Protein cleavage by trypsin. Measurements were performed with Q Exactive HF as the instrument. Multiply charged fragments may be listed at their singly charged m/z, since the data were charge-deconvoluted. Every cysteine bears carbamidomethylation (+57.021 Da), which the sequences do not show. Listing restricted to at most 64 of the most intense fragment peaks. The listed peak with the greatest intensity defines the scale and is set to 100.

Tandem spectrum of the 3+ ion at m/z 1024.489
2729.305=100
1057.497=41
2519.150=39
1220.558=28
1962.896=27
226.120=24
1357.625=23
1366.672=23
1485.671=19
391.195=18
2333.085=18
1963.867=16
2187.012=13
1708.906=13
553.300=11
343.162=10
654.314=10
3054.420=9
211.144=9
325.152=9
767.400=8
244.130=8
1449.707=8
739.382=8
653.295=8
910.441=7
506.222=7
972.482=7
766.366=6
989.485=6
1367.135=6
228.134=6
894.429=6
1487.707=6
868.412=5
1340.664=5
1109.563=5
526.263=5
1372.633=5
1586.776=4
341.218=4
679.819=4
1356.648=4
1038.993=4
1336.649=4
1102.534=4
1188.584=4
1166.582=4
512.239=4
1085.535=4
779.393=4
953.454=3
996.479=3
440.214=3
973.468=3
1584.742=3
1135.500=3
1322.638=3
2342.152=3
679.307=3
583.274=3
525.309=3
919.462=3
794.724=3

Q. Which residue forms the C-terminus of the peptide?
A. Arginine [R].

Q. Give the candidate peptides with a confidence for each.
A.
1. [+42.0106]-GDKPIWEQIGSSFVQHYYQLFDTDR, probability 99%

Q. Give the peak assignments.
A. y3 = 391.195; y4 = 506.222; y5 = 653.295; y6 = 766.366; y7 = 894.429; y8 = 1057.497; y9 = 1220.558; y10 = 1357.625; y10^2 = 679.307; y11 = 1485.671; y12 = 1584.742; y15^2 = 953.454; y16 = 1962.896; y18^2 = 1102.534; y19 = 2333.085; y20 = 2519.150; y22 = 2729.305; y22^3 = 910.441; b3 = 343.162; b4 = 440.214; b5 = 553.300; b6 = 739.382; b7 = 868.412; b8 = 996.479; b9 = 1109.563; b10 = 1166.582; b12 = 1340.664; b13 = 1487.707; b14 = 1586.776; y18-NH3 = 2187.012; y22-NH3^2 = 1356.648; b3-H2O = 325.152; b12-H2O = 1322.638; int. PI = 211.144; int. VQ = 228.134; int. DK = 244.130; int. PIWE = 526.263